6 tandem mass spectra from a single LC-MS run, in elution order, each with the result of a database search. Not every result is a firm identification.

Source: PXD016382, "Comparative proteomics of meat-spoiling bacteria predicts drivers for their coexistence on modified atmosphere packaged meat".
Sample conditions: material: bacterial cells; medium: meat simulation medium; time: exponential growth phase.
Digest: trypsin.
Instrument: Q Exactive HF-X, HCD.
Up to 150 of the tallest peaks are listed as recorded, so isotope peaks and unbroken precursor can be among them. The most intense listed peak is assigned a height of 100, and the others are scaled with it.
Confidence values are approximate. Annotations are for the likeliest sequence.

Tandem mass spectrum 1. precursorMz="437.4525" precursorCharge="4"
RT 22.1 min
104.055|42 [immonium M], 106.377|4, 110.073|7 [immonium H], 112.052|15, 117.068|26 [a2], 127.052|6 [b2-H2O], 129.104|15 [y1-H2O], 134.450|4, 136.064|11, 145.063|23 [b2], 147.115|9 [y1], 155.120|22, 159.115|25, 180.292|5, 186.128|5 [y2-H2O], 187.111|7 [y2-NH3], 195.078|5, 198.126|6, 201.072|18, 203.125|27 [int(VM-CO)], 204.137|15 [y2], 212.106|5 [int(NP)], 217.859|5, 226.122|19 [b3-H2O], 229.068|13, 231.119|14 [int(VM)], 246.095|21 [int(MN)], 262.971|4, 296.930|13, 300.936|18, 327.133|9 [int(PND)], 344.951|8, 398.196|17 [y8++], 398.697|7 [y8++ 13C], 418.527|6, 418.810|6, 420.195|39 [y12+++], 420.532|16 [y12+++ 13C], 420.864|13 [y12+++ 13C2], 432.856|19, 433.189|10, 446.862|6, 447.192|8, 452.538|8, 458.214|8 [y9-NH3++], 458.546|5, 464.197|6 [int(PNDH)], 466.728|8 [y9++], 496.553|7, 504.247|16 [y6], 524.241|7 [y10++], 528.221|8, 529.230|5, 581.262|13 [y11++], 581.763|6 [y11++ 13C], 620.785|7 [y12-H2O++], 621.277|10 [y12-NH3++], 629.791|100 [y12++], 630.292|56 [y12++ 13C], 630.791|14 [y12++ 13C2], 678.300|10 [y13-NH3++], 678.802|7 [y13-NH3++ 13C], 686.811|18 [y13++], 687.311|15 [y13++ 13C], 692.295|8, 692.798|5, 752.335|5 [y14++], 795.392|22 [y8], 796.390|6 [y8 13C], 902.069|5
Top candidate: GSVMNPNDHPH[Carbamidomethyl]GGGEGK - likely, 70%

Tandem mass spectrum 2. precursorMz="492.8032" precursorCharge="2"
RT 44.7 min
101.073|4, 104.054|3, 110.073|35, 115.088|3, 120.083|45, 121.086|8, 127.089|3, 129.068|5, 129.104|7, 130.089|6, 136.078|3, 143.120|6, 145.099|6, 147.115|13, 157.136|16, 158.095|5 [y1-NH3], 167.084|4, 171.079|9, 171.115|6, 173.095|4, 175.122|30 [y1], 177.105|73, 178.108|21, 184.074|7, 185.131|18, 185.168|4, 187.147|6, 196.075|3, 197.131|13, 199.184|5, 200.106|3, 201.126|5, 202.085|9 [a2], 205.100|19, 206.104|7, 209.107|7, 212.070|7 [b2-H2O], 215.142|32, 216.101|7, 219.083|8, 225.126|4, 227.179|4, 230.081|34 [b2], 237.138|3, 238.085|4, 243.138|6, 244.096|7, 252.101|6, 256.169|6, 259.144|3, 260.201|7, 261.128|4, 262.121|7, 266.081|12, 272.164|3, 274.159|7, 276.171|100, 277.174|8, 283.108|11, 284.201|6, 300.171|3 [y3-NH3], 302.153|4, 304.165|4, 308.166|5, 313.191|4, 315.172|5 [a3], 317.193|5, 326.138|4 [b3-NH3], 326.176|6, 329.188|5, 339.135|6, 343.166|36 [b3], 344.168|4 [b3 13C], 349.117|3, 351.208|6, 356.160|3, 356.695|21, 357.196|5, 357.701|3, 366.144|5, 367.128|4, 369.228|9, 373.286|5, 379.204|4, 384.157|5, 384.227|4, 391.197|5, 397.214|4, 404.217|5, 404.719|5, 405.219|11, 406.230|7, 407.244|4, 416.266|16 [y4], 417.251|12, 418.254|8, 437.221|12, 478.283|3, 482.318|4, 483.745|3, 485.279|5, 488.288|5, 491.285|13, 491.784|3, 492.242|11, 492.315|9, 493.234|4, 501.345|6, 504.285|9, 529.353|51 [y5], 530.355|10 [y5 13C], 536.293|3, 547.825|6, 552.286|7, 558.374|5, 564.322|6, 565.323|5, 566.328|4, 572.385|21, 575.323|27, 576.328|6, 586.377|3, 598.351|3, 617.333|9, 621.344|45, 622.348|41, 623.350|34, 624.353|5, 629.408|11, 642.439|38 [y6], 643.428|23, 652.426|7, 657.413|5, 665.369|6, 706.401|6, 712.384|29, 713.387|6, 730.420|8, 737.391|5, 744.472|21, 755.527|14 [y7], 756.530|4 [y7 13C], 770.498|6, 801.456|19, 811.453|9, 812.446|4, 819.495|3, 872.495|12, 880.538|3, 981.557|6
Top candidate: NDLIIVAAR - near certain, 99%

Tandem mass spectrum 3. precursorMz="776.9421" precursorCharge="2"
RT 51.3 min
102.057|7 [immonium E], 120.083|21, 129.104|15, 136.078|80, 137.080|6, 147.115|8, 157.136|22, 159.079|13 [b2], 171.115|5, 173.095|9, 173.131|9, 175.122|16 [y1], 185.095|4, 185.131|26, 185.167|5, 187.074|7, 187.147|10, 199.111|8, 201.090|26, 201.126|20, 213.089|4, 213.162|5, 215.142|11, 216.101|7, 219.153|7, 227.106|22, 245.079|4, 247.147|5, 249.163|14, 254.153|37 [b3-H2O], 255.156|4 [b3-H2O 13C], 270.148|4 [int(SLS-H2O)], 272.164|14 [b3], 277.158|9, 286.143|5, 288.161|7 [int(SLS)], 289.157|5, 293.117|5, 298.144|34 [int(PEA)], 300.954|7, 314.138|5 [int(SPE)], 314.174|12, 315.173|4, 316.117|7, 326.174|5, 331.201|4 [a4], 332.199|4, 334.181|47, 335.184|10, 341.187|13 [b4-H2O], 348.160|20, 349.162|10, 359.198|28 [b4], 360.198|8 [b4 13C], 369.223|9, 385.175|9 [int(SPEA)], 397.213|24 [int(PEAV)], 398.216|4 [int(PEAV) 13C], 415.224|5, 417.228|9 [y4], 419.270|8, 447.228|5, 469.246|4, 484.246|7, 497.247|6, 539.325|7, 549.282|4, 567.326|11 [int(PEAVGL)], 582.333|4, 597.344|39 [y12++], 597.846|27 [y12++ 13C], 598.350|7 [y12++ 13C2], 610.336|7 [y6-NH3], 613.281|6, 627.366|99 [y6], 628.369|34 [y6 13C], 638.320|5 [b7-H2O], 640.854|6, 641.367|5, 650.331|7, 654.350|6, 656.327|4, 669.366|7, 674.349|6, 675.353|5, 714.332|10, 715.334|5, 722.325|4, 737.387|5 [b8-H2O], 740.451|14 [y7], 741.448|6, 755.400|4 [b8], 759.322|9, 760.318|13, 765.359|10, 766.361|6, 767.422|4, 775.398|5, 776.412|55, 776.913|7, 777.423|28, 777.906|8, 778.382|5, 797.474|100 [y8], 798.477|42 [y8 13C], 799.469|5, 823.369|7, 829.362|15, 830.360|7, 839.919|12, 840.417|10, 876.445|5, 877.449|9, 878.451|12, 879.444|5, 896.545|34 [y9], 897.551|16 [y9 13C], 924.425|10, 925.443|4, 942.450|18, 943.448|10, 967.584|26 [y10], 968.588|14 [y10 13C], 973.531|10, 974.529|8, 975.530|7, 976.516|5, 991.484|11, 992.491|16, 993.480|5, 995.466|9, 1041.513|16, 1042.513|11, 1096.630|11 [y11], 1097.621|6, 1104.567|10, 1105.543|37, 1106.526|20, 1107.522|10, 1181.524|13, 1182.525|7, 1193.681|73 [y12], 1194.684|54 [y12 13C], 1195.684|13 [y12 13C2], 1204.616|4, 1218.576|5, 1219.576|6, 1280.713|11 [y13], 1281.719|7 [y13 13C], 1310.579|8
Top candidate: ASLSPEAVGLPLGGQR as its M+1 isotope - near certain, 99%

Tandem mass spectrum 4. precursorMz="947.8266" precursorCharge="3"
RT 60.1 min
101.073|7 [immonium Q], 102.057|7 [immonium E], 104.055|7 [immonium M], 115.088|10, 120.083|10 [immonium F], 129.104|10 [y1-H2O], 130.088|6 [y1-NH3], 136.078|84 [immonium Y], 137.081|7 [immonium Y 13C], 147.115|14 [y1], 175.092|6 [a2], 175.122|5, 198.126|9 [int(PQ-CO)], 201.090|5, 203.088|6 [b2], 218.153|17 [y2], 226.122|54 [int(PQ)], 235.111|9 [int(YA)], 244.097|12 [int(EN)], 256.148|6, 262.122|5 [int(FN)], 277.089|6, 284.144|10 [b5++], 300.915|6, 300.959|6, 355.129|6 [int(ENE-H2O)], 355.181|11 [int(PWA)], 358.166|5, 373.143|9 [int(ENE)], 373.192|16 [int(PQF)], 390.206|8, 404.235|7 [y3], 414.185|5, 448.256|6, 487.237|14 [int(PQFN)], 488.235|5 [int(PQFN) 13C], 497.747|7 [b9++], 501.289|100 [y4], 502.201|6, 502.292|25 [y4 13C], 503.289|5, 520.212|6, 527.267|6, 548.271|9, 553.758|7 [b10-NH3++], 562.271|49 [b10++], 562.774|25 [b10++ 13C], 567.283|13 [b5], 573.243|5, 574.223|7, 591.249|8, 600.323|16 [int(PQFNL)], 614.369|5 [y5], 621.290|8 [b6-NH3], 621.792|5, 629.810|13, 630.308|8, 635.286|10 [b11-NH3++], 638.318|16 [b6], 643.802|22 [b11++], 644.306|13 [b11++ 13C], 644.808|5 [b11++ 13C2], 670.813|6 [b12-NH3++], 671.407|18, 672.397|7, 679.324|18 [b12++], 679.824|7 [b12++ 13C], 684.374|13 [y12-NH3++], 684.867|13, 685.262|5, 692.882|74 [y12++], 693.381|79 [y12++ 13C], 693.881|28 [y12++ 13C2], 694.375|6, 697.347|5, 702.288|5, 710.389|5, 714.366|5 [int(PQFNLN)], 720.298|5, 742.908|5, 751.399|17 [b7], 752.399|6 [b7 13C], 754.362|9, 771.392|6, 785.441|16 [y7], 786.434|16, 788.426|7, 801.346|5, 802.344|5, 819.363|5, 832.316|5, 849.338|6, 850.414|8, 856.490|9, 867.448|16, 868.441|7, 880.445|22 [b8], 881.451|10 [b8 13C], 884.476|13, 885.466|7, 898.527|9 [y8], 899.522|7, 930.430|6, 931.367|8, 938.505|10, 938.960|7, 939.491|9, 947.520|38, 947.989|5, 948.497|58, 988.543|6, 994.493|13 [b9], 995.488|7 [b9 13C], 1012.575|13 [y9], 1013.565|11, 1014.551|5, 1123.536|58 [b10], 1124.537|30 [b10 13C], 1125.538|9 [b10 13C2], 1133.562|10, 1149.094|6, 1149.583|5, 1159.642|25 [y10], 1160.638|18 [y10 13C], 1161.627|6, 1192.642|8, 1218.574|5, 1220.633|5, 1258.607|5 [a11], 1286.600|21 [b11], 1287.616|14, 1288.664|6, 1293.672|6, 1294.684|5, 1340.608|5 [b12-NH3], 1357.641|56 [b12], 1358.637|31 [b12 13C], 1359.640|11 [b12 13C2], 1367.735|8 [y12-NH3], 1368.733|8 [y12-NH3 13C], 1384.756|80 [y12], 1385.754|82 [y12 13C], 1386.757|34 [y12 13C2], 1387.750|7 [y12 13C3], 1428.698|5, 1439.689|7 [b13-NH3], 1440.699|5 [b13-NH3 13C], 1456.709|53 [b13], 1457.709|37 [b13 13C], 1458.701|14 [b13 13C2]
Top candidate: AMLNHALENEYAVPQFNLNGLPWAK as its M+1 isotope - near certain, 99%

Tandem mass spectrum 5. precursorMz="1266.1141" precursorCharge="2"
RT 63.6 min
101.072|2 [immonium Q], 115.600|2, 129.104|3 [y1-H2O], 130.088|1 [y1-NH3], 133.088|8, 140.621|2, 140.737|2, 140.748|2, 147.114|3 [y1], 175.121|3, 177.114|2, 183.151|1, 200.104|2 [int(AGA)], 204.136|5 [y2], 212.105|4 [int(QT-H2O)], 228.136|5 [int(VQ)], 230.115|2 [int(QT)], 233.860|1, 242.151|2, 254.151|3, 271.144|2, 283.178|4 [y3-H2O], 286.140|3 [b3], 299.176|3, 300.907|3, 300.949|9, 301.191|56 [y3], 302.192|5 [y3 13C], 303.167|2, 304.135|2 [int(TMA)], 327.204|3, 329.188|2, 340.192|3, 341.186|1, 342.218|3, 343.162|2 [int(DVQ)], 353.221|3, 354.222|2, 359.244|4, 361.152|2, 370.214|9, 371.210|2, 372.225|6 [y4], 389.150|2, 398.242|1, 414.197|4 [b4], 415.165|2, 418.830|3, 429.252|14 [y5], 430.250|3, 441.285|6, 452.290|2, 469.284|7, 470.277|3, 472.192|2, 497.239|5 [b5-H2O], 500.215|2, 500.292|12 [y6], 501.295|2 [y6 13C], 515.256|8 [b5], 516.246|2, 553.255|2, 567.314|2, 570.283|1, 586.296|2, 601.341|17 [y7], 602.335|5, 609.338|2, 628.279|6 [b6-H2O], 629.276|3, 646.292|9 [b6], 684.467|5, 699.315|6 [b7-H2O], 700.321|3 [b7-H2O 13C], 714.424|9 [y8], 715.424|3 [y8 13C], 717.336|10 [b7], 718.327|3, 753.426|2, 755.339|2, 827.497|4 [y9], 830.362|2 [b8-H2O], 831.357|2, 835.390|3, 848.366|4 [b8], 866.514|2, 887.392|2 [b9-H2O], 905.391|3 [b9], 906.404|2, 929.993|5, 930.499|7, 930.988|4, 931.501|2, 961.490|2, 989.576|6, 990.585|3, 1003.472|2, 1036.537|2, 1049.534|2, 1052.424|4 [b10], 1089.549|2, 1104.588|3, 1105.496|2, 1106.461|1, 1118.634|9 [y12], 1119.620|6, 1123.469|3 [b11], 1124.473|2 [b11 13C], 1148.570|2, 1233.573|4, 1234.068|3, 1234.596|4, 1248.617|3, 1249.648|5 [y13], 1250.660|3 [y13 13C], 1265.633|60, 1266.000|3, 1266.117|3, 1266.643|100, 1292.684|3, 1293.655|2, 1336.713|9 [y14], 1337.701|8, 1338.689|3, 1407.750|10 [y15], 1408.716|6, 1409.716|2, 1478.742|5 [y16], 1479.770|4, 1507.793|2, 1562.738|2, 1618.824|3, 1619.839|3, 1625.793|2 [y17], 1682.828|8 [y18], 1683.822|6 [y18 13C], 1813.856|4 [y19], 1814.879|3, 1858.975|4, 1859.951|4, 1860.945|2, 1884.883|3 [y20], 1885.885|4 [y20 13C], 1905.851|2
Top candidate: ADVQTMAMGM[Oxidation]AASMGSFLLTAGAPGK as its M+1 isotope - near certain, 99%

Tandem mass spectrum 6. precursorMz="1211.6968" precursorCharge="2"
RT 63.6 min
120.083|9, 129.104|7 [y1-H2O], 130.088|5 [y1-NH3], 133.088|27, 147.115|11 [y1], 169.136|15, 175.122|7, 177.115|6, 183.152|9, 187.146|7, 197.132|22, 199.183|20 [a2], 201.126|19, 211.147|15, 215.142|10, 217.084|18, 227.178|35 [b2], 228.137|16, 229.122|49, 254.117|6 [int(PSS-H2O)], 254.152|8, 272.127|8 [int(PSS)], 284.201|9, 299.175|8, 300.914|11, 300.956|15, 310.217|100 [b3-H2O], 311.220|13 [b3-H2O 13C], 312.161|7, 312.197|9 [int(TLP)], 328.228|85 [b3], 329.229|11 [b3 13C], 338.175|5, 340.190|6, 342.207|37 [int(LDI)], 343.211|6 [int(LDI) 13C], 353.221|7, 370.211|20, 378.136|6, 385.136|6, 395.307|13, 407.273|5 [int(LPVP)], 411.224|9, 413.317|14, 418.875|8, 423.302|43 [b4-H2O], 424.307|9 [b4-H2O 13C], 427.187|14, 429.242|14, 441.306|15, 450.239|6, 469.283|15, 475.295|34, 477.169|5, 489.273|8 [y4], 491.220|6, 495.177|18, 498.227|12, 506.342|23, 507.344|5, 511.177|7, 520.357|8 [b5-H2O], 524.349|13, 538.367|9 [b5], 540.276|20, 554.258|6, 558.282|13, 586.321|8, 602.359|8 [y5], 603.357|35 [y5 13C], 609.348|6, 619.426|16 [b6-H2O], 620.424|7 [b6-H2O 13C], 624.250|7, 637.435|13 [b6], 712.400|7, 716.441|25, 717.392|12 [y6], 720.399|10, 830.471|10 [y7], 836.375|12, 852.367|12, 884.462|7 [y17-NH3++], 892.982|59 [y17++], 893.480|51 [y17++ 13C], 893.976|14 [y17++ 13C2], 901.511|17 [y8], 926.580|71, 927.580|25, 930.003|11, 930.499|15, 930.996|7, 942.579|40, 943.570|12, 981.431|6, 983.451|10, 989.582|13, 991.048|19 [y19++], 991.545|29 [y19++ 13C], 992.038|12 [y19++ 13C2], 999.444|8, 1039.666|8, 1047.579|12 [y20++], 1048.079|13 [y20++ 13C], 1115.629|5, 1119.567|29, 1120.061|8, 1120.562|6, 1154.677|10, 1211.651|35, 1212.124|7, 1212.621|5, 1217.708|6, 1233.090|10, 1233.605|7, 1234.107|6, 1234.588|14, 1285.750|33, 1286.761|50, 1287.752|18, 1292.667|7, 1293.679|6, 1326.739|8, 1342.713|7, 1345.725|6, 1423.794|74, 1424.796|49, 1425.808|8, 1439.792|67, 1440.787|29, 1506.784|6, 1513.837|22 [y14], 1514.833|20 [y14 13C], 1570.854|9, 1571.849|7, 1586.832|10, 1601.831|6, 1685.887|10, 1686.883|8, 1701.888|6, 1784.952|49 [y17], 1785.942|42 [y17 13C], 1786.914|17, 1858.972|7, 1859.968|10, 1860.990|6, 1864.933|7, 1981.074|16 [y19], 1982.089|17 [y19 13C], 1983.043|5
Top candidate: ILTLPVPSSPAETTLALDINEVK as its M+1 isotope - near certain, 99%